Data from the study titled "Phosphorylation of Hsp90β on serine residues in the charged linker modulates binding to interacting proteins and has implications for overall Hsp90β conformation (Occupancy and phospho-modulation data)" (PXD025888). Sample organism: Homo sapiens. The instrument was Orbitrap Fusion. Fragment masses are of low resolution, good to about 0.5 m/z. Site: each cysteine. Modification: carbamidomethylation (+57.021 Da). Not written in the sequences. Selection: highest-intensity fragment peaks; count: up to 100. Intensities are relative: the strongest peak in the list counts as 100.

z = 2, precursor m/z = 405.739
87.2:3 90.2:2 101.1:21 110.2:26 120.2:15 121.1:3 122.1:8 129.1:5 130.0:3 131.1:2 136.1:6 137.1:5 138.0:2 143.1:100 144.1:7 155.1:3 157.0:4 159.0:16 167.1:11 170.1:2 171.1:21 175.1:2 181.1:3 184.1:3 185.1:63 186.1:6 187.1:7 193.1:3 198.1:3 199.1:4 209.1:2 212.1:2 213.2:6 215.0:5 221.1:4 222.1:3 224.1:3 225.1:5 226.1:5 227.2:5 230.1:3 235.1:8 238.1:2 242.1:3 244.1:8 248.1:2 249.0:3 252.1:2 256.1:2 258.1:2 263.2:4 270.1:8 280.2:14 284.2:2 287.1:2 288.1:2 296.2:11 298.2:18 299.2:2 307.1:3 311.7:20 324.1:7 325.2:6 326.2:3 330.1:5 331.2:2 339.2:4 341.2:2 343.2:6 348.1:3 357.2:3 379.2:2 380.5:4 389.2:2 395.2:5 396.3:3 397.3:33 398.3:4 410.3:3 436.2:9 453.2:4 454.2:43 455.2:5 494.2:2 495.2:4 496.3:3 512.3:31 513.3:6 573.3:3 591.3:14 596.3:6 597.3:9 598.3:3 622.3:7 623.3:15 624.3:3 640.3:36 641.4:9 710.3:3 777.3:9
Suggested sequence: GLEGGVLR(+10) [0.99]
Molecular formula: C28[13C]6H61N7[15N]4O11 | Calculated mass: 809.4635 Da | Protein match: Uncharacterized protein ZSWIM9 (ZSWIM9, Q86XI8) | Organism: Homo sapiens
Explained peaks:
y1 185.1
y2 298.2
y3 397.3
y4 454.2
y6 640.3
b2 171.1
b4 357.2
y1-H2O 167.1
y2-H2O 280.2
y3-H2O 379.2
y4-H2O 436.2
y6-H2O 622.3
y6-NH3 623.3
y6-H2O(2+) 311.7
b4-H2O 339.2
b6-H2O 495.2
a2 143.1
y3 isotope 398.3
y4 isotope 455.2
y6-NH3 isotope 624.3
y6 isotope 641.4